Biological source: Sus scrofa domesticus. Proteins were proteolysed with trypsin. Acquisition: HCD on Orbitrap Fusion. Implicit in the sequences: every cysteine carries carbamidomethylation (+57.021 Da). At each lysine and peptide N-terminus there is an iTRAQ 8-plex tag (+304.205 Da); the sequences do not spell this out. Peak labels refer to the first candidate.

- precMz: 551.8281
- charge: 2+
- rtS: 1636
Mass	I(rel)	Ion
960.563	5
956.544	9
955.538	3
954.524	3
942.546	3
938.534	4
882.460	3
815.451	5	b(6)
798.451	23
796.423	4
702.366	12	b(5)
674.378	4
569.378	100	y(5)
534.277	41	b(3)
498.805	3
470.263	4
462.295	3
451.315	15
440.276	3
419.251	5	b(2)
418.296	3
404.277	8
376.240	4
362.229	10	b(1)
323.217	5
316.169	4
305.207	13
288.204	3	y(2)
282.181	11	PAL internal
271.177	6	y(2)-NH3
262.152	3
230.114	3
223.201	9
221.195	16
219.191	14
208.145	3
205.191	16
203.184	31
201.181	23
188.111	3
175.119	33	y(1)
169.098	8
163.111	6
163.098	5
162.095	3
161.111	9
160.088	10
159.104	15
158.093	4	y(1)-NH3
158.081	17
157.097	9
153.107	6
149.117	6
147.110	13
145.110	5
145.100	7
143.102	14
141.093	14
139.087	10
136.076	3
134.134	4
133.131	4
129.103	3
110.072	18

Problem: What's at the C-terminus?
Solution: R (arginine).

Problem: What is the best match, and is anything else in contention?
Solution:
- GGDPALIR [95%]

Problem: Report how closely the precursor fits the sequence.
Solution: Calculated m/z: 551.8297; error: -3.0 ppm.

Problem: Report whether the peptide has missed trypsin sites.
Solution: Count: 0.

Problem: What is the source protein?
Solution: Serine--tRNA ligase, cytoplasmic (SARS1, A0A287BJI6), residues 13 to 20 (shared; other genes: 3).